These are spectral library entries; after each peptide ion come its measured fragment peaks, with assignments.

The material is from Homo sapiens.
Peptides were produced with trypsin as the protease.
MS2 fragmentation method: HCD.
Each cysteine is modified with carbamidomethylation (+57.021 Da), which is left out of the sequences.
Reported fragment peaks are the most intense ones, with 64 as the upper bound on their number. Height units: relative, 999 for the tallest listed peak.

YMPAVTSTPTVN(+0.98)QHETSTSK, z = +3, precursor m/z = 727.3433
101.071	144	imm. Q
120.081	200	?
129.102	241	y1-H2O+
133.043	152	?
136.075	288	imm. Y
141.102	361	?
143.081	48	?
143.118	113	?
147.112	173	y1+
169.097	999	?
171.112	87	?
173.128	83	?
175.119	118	?
179.048	94	?
199.107	164	?
200.103	75	?
201.123	128	?
219.112	745	?
227.102	73	?
240.170	77	?
244.128	244	?
244.165	85	?
245.076	92	?
258.107	145	?
263.139	75	?
267.101	71	?
267.115	720	a2+
268.165	447	int(PAV)
270.144	82	?
290.080	181	?
295.111	177	b2+
299.170	78	?
343.197	48	?
351.202	87	?
359.203	83	?
369.213	142	int(PAVT)
416.213	86	?
451.185	266	?
516.733	75	y9++
517.234	80	y9++ iso1
521.271	48	?
522.222	71	?
539.285	139	?
606.322	86	?
629.307	149	y18+++
629.641	236	y18+++ iso1
658.339	83	?
665.316	446	y12++
706.834	79	y13-H2O++
715.839	84	y13++
718.815	47	?
759.356	90	y14++
789.369	104	y7+
809.877	297	y15++
859.411	150	y16++
917.433	83	y8+
943.460	142	y18++
965.435	332	b18-NH3++
970.525	98	?
1002.521	79	?
1032.455	352	y9+
1109.515	122	?
1131.526	94	y10+
1329.624	292	y12+
Posterior probability: 0.95

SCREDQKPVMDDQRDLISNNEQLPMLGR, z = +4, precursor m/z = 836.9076
101.072	51	imm. Q
129.104	197	?
169.135	44	?
200.141	62	?
228.136	44	?
232.142	68	y2+
287.165	192	y5++
345.227	51	y3+
444.190	41	b7-NH3++
476.268	61	y4+
550.766	59	b9++
573.322	999	y5+
575.322	100	?
648.245	310	b5+
654.391	44	?
686.407	266	y6+
725.341	44	b18+++
731.311	55	b12++
736.902	62	?
763.359	49	b19+++
776.306	153	b6+
801.372	63	b20+++
801.703	122	b20+++ iso1
814.475	232	y7+
823.974	48	?
828.408	64	?
828.644	46	?
828.901	71	?
832.652	169	precursor-NH3++++
832.901	193	precursor-NH3++++ iso1
833.154	226	precursor-NH3++++ iso2
834.956	101	?
838.693	62	?
839.381	43	?
844.391	141	b21+++
850.063	51	?
850.396	106	?
878.414	50	?
881.395	84	?
887.079	123	b22+++
887.409	245	b22+++ iso1
904.399	225	b7+
924.762	50	b23+++
925.105	99	?
942.496	70	y16++
943.504	120	y8+
987.452	42	b16++
987.948	72	b16++ iso1
1043.991	81	b17++
1057.530	82	y18++
1123.056	94	y19++
1145.033	75	?
1172.589	47	y20++
1201.557	49	b20++
1202.542	56	?
1213.591	45	?
1221.113	189	y21++
1258.614	44	y11+
1259.601	43	?
1266.093	69	b21++
1267.064	73	?
1330.602	82	?
1387.156	66	?
1387.635	51	?
Posterior probability: 0.99

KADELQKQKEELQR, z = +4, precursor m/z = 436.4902
101.071	265	imm. Q
102.055	292	imm. E
110.071	236	?
129.066	127	?
129.102	999	?
130.086	80	?
141.066	84	?
147.112	96	?
155.117	75	?
159.076	103	?
175.119	264	y1+
183.112	70	b2-NH3+
187.071	156	?
195.112	91	?
227.102	81	?
239.150	100	?
240.134	211	?
245.076	80	?
257.139	63	?
258.144	76	?
285.134	198	?
286.151	87	y2-NH3+
290.160	238	?
298.139	103	b3-NH3+
303.177	273	y2+
316.113	92	int(ADE)
319.172	145	?
326.170	147	?
338.686	67	?
354.165	165	?
396.166	97	?
397.700	223	?
414.176	69	?
416.261	290	y3+
427.181	205	b4-NH3+
427.978	116	?
428.227	101	?
432.233	389	precursor-NH3++++
432.484	432	precursor-NH3++++ iso1
444.208	91	b4+
456.748	103	y7-H2O++
457.240	131	y7-NH3++
458.247	168	?
470.928	68	?
471.259	73	b8++
485.245	93	?
515.274	89	y12+++
529.800	254	y8++
532.952	64	?
533.281	87	?
533.772	671	?
538.952	265	y13+++
540.263	72	b5-NH3+
545.303	284	y4+
557.291	63	b5+
582.298	204	?
584.823	89	y9-H2O++
585.318	193	y9-NH3++
593.830	99	y9++
650.370	69	y10++
674.345	188	y5+
714.891	65	y11++
802.441	108	y6+
930.496	66	y7+
Posterior probability: 0.99

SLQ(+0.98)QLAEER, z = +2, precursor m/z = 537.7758
120.081	59	?
129.066	54	?
129.103	132	?
130.087	33	?
133.043	31	?
136.076	40	?
143.118	40	?
147.113	38	?
158.093	62	y1-NH3+
173.129	999	a2+
175.119	266	y1+
183.150	27	?
187.144	27	?
197.129	31	?
201.124	328	b2+
212.104	29	?
214.156	43	int(QL-CO)
215.140	37	int(LQ(+0.98)-CO)
230.114	29	int(Q(+0.98)Q-CO)
232.141	83	?
240.098	125	?
240.135	45	?
241.083	27	?
242.151	37	int(QL)
243.134	45	int(LQ(+0.98))
247.112	117	?
258.109	72	int(Q(+0.98)Q)
258.145	51	?
261.157	31	?
269.125	34	?
287.136	34	y2-NH3+
304.162	260	y2+
308.162	27	?
325.189	41	?
330.167	63	b3+
347.193	28	?
353.183	48	?
364.191	54	y6-H2O++
369.225	42	?
371.194	31	int(LQ(+0.98)Q)
398.167	24	?
433.205	146	y3+
486.233	24	y4-H2O+
487.216	34	y4-NH3+
504.242	384	y4+
505.236	57	?
516.293	64	?
604.287	28	?
605.292	36	?
606.286	33	?
617.326	380	y5+
631.318	43	?
701.342	56	?
702.343	139	?
727.372	36	y6-H2O+
728.360	102	y6-NH3+
730.392	28	?
745.385	352	y6+
839.391	51	?
856.418	92	y7-H2O+
857.402	25	y7-NH3+
858.446	31	?
874.428	618	y7+
1047.526	47	?
Posterior probability: 0.99